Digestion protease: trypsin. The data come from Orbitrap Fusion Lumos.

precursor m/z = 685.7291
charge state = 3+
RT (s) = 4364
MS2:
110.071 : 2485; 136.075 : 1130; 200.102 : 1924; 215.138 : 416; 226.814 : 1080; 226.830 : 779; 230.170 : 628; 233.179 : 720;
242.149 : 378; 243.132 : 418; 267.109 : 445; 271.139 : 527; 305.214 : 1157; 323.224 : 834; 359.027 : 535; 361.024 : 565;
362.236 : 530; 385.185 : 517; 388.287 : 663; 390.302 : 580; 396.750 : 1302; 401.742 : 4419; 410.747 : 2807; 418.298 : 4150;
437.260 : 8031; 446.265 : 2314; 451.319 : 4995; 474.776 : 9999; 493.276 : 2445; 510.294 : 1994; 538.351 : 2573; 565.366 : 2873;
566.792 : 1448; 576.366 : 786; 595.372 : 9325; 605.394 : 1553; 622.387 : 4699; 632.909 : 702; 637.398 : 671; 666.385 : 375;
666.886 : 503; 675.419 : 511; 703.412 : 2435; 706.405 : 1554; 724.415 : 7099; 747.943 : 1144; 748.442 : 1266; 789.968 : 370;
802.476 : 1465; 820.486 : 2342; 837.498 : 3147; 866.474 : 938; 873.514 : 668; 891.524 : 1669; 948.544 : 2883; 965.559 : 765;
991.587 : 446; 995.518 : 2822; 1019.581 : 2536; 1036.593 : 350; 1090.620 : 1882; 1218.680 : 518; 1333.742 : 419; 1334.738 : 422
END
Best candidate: (tmtpro)-IFGPTAGAAQLEGSK(tmtpro) (99%)
Mods: a TMTpro tag on the N-terminus and a TMTpro tag on K15
Elemental formula: C80[13C]14H153N19[15N]4O27
Error: -0.1 ppm
Cleavages seen: 13 of 14
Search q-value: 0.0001
Peak labels: 200.102 AQ internal | 215.138 LE-CO internal | 242.149 QL internal | 243.132 LE internal | 271.139 AAQ internal | 305.214 intact tag | 390.302 a1 | 418.298 b1 | 451.319 y1 | 538.351 y2 | 565.366 b2 | 595.372 y3 | 622.387 b3 | 706.405 y4-H2O | 724.415 y4 | 802.476 b5-H2O | 820.486 b5 | 837.498 y5 | 873.514 b6-H2O | 891.524 b6 | 948.544 b7 | 965.559 y6 | 991.587 a8 | 1019.581 b8 | 1036.593 y7 | 1090.620 b9 | 1218.680 b10